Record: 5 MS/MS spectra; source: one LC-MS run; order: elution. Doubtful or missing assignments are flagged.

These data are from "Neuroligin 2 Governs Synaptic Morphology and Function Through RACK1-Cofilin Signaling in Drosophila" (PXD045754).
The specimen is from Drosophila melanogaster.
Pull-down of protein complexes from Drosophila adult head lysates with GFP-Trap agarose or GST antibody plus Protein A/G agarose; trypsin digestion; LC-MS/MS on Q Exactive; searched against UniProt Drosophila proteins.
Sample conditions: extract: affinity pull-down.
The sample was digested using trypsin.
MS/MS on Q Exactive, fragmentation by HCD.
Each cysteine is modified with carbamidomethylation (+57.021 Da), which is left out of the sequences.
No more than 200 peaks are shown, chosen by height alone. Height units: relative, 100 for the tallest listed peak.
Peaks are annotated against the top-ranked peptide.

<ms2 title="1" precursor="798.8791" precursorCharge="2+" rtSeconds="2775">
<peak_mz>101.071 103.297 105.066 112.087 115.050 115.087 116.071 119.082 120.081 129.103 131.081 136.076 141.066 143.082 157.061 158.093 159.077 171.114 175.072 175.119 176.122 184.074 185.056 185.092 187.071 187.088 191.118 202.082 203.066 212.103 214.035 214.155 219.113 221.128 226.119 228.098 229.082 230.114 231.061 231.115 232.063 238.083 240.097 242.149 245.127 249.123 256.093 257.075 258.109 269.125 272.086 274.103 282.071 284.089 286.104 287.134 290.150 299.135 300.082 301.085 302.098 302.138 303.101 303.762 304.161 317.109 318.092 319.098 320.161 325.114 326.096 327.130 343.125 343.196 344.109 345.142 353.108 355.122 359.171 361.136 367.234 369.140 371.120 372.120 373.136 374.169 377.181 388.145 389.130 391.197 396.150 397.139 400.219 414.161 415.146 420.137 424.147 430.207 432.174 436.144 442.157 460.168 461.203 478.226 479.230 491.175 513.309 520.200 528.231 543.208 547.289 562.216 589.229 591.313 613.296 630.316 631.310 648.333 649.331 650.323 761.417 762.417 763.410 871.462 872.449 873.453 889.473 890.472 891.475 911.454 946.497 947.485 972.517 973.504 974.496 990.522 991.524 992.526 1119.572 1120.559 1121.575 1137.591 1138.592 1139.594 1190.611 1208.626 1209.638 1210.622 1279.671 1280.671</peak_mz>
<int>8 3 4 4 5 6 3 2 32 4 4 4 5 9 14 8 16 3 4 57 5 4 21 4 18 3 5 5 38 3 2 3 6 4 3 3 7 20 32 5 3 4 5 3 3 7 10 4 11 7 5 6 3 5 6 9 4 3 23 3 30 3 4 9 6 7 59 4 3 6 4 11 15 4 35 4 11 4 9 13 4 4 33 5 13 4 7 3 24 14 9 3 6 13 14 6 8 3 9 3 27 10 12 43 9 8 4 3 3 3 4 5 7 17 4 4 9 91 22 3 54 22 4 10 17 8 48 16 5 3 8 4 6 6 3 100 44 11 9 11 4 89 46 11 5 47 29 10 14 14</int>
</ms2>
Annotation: imm Q (101.07), imm R-17 (112.09), internal AA-28 (115.09), imm F (120.08), internal AA (143.08), y1-17 (158.09), internal DA-28 (159.08), internal LG (171.11), a2 (175.07), y1 (175.12), y1 isotope (176.12), b2-18 (185.06), internal DA (187.07), internal AF-28 (191.12), b2 (203.07), internal TQ-18 (212.10), internal QL-28 (214.16), internal AF (219.11), internal FT-28 (221.13), internal TQ (230.11), internal N[Deamidated]D (231.06), internal FT-18 (231.12), internal N[Deamidated]D isotope (232.06), internal QL (242.15), internal FT (249.12), internal DAA (258.11), y2-17 (287.13), internal AAF (290.15), b3-18 (300.08), b3-18 isotope (301.09), internal N[Deamidated]DA (302.10), internal N[Deamidated]DA isotope (303.10), y2 (304.16), b3 (318.09), b3 isotope (319.10), internal AFT (320.16), internal TQL (343.20), internal FTQ-18 (359.17), a4 (361.14), b4-18 (371.12), internal N[Deamidated]DAA (373.14), y3-17 (374.17), internal FTQ (377.18), b4 (389.13), y3 (391.20), internal TQLG (400.22), a5 (432.17), b5-18 (442.16), b5 (460.17), y4-17 (461.20), y4 (478.23), y4 isotope (479.23), b6-18 (589.23), y5 (591.31), y6-18 (630.32), y6-17 (631.31), y6 (648.33), y6 isotope (649.33), y7 (761.42), y7 isotope (762.42), y8-18 (871.46), y8-17 (872.45), y8-17 isotope (873.45), y8 (889.47), y8 isotope (890.47), y8 2nd isotope (891.48), y9-18 (972.52), y9-17 (973.50), y9 (990.52), y9 isotope (991.52), y9 2nd isotope (992.53), y10-18 (1119.57), y10-17 (1120.56), y10 (1137.59), y10 isotope (1138.59), y10 2nd isotope (1139.59), y11-18 (1190.61), y11 (1208.63), y11 isotope (1209.64), y12 (1279.67), y12 isotope (1280.67)
Peptide: SN[Deamidated]DAAFTQLGISSER
Assignment confidence: confident
Molecular formula: C66H105N19O27; Calculated mass: 1595.7427 Da; Intensity explained: 79%; Cleavages seen: 13 of 14; Organism: Drosophila melanogaster

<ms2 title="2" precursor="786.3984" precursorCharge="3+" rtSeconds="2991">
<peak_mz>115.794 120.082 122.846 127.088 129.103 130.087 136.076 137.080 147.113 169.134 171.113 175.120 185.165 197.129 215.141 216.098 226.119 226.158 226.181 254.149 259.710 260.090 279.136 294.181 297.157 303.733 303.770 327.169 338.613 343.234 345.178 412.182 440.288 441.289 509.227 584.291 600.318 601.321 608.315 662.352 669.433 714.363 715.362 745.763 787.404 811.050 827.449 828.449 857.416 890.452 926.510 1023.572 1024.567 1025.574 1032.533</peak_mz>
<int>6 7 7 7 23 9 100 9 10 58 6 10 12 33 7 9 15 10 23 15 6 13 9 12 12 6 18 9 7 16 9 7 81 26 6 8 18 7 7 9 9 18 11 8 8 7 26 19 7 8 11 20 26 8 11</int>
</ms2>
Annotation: y1-18 (129.10), y1-17 (130.09), imm Y (136.08), imm Y isotope (137.08), y1 (147.11), internal PV-28 (169.13), internal GL (171.11), internal PV (197.13), internal TN (216.10), internal GPV (254.15), b3 (260.09), internal PPV (294.18), y3 (343.23), b5-18 (412.18), y4 (440.29), y4 isotope (441.29), internal PVINC (584.29), y5 (600.32), y5 isotope (601.32), y6 (714.36), y6 isotope (715.36), y7 (827.45), y7 isotope (828.45), y8 (926.51), y9 (1023.57)
Peptide: SN[Deamidated]GLGPVVSGSTNYPVINCPPVK
Assignment confidence: fairly confident
Molecular formula: C103H165N27O34S; Calculated mass: 2356.1733 Da; Intensity explained: 66%; Cleavages seen: 9 of 22; Organism: Drosophila melanogaster

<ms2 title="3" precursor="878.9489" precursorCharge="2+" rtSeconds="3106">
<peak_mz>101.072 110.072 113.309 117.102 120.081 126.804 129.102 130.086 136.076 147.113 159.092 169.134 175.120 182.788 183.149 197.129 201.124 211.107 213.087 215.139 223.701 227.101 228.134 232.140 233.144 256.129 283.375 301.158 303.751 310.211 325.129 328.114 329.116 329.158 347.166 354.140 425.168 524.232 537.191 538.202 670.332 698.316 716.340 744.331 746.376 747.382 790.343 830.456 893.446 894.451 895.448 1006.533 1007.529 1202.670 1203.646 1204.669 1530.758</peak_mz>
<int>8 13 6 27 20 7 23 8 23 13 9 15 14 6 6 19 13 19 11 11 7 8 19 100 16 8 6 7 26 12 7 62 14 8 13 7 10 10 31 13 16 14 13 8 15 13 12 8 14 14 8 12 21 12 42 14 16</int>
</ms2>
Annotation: imm Q (101.07), imm F (120.08), y1 (175.12), b2-17 (211.11), b2 (228.13), y2 (232.14), y2 isotope (233.14), internal PVL (310.21), internal PDD (328.11), internal PDD isotope (329.12), y3-18 (329.16), y3 (347.17), internal PDDP (425.17), internal PDDPV (524.23), y7 (746.38), y7 isotope (747.38), y8 (893.45), y8 isotope (894.45), y8 2nd isotope (895.45), y9 (1006.53), y11 (1202.67)
Peptide: VQPDDPVLFAQLSN[Deamidated]GR
Assignment confidence: confident
Molecular formula: C77H121N21O26; Calculated mass: 1755.8792 Da; Intensity explained: 46%; Cleavages seen: 8 of 15; Organism: Drosophila melanogaster

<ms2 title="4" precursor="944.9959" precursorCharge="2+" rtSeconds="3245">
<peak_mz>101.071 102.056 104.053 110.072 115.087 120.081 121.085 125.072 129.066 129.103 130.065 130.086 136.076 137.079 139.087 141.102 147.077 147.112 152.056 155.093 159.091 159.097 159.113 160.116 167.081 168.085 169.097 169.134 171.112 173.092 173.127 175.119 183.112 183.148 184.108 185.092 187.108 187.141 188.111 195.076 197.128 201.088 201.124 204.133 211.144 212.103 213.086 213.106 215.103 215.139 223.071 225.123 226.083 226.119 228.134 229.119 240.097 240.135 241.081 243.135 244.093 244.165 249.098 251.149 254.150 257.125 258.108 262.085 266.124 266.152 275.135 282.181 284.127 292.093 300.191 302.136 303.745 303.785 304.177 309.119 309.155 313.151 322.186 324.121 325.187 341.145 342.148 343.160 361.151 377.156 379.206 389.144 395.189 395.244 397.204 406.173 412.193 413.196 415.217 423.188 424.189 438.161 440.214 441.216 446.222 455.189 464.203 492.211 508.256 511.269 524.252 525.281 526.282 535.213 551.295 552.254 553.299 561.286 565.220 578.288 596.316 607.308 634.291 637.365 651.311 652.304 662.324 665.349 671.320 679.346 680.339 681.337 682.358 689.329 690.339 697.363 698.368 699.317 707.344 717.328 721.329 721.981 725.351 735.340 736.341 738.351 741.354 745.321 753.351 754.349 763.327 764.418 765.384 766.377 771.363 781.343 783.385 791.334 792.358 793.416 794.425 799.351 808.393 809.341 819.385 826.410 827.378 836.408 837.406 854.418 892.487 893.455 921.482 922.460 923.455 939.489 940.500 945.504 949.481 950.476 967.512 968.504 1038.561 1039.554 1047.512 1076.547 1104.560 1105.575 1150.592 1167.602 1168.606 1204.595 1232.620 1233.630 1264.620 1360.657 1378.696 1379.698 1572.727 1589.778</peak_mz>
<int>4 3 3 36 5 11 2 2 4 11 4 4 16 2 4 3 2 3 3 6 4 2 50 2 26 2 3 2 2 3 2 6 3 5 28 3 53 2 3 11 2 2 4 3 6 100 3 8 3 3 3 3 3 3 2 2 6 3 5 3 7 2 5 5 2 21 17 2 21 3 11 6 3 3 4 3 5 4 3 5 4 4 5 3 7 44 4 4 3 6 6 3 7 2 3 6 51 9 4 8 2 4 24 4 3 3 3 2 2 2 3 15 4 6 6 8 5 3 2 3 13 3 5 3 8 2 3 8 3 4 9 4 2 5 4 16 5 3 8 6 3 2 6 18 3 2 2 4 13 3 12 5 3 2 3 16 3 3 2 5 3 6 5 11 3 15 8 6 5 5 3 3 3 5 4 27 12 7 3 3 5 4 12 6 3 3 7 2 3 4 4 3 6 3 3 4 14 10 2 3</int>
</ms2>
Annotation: imm Q (101.07), imm E (102.06), imm H (110.07), y1-18 (129.07), y1 (147.08), a2 (159.11), a2 isotope (160.12), b2-18 (169.10), b2 (187.11), b2 isotope (188.11), y2-18 (257.13), y2-17 (258.11), y2 (275.14), b3-18 (282.18), internal ETA-18 (284.13), b3 (300.19), internal ETA (302.14), internal PNP (309.16), internal ALH (322.19), internal LPN (325.19), internal PNE (341.15), internal PNE isotope (342.15), internal NEV (343.16), internal LHQ (379.21), y3 (412.19), y3 isotope (413.20), internal LETA (415.22), internal PNEV (440.21), internal PNEV isotope (441.22), internal NPNE (455.19), y4-17 (508.26), y9-17^2 (511.27), y4 (525.28), y4 isotope (526.28), internal PNEVL (553.30), y5 (596.32), internal PNPNEV (651.31), y6-18 (679.35), y6-17 (680.34), y6-17 isotope (681.34), y6 (697.36), y6 isotope (698.37), y7-18 (808.39), y7 (826.41), y8-18 (921.48), y8-17 (922.46), y8-17 isotope (923.46), y8 (939.49), y8 isotope (940.50), y9 (1038.56), y10 (1167.60), y10 isotope (1168.61), y11-17 (1264.62), y12 (1378.70), y12 isotope (1379.70), y14 (1589.78)
Peptide: SVLPNPNEVLETALHQQ
Assignment confidence: confident
Molecular formula: C82H133N23O28; Calculated mass: 1887.9690 Da; Intensity explained: 43%; Cleavages seen: 13 of 16; Organism: Drosophila melanogaster; Cleavage: one end was not made by the enzyme

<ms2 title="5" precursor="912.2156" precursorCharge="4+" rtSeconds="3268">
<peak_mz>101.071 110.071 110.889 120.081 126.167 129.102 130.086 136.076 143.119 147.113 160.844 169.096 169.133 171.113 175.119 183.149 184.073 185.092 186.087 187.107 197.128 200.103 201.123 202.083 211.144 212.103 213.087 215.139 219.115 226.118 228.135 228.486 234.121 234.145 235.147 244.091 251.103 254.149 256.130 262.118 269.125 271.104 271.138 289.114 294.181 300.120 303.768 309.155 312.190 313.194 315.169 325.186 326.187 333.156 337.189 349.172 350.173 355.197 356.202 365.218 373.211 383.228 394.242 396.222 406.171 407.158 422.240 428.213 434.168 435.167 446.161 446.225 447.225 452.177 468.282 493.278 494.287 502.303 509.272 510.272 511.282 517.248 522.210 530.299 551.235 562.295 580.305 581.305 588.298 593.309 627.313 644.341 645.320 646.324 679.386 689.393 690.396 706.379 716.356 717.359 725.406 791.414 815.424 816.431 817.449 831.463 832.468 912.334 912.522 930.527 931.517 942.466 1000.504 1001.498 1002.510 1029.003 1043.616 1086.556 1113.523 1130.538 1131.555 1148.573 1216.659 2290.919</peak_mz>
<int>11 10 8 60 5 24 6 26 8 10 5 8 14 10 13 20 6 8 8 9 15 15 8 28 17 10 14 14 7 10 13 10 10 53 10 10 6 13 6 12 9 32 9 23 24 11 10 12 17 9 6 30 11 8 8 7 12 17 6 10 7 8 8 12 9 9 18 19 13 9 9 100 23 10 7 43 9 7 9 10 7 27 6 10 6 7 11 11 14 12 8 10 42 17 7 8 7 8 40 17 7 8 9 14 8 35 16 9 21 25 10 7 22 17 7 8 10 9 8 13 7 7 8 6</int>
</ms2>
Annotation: imm Q (101.07), imm F (120.08), y1-18 (129.10), y1-17 (130.09), imm Y (136.08), y1 (147.11), b2-18 (184.07), internal GGA (186.09), internal AGA (200.10), b2 (202.08), internal GAV (228.14), y2 (234.15), y2 isotope (235.15), internal FGG (262.12), b3-18 (271.10), internal AGAA (271.14), b3 (289.11), internal TLP-18 (294.18), internal PDS (300.12), internal PPN (309.16), internal TLP (312.19), internal PNL (325.19), internal PNL isotope (326.19), internal AFN (333.16), y3 (349.17), y8-17^2 (350.17), internal PLTA (383.23), internal PNLA (396.22), internal PPNL (422.24), y4-18 (428.21), b4-18 (434.17), y4 (446.23), internal YVSP (447.23), b4 (452.18), internal PPNLA (493.28), internal PPNLA isotope (494.29), internal PLTAF (530.30), y6 (588.30), y7-18 (627.31), internal PLTAFN (644.34), y7 (645.32), y7 isotope (646.32), y8 (716.36), y8 isotope (717.36), y9 (815.42), y9 isotope (816.43), y12 (1000.50), y12 isotope (1001.50), y12 2nd isotope (1002.51), y23-18^2 (1086.56), b11-17 (1113.52), b11 (1130.54)
Peptide: SNSYVSPPNLAPVQANTLPLTAFNFGGAVAGAAPDSK at M+2
Assignment confidence: leaning
Other contenders: SNSYVSPPNLAPVQAN[Deamidated]TLPLTAFNFGGAVAGAAPDSK at M+1 [doubtful]; SNSYVSPPNLAPVQANTLPLTAFN[Deamidated]FGGAVAGAAPDSK at M+1 [doubtful]
A deamidated peptide is hard to tell from a heavier isotope of the unmodified one.
Organism: Drosophila melanogaster